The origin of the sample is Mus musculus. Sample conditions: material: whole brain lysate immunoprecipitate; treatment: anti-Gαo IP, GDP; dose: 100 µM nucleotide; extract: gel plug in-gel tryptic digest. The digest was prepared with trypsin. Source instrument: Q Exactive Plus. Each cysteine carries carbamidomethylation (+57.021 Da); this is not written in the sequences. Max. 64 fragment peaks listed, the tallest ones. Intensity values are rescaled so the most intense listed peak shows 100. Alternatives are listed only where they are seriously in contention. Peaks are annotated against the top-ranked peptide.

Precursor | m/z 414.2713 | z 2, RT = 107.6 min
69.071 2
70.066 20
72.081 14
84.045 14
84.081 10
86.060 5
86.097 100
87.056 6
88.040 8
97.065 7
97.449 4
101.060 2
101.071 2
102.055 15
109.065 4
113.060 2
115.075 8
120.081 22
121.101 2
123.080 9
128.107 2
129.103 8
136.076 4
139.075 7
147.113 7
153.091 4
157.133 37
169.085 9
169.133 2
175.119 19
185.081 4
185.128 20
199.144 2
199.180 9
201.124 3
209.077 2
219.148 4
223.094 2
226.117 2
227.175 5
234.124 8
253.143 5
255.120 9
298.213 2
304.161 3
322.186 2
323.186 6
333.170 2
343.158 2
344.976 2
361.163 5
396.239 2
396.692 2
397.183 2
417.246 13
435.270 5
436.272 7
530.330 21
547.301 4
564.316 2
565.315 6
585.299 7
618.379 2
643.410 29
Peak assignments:
m/z 84.05: imm. E-18
m/z 86.10: imm. L/I
m/z 102.06: imm. E
m/z 157.13: a2
m/z 175.12: y1
m/z 185.13: b2
m/z 199.18: int. LL-28
m/z 227.18: int. LL
m/z 298.21: b3
m/z 304.16: y2
m/z 417.25: y3
m/z 530.33: y4
m/z 643.41: y5
First choice: ALLLLER
Confidence: very likely
Calculated mass: 826.5276 Da | Error: +0.5 ppm | Cleavages seen: 5 of 6 | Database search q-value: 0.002 | Neutral mass: 826.528 Da | Order taken from the database: A1-L2